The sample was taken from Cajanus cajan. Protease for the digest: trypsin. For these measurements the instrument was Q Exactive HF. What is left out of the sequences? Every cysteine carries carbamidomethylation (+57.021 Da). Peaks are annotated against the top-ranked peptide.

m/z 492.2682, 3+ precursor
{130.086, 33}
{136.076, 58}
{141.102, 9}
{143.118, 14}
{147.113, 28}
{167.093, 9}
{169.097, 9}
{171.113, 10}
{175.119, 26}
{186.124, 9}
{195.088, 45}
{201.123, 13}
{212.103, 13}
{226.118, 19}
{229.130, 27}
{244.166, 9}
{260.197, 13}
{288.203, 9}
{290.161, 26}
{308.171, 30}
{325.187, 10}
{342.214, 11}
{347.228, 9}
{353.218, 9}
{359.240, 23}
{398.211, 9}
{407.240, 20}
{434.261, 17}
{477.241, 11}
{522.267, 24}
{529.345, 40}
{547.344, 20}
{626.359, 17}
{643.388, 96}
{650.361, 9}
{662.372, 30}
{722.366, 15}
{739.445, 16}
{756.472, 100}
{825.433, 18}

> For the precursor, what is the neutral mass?
That works out to 1473.783 Da: (m/z − 1.00728) × 3.

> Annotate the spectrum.
y1 +K = 147.113; y2 +L = 260.197; y3 +S = 347.228; y4 +S = 434.261; y5 +L = 547.344; y6 +D = 662.372; y7 +Y = 825.433; b2 +HG = 195.088; b3 +L = 308.171; b4 +V = 407.240; b5 +D = 522.267; b6 +K = 650.361; y1-NH3 = 130.086; b3-H2O = 290.161; b7-H2O²⁺ = 398.211; a2 = 167.093; int. GL-CO = 143.118; int. GL = 171.113; int. LS = 201.123; Y immonium = 136.076

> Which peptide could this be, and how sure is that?
HGLVDKYDLSSLK (prob. 99%)

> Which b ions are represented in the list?
b2, b3, b4, b5 and b6.

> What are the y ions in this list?
y1, y2, y3, y4, y5, y6 and y7.

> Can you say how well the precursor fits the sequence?
Computed m/z 492.2682, giving 0.0 ppm error.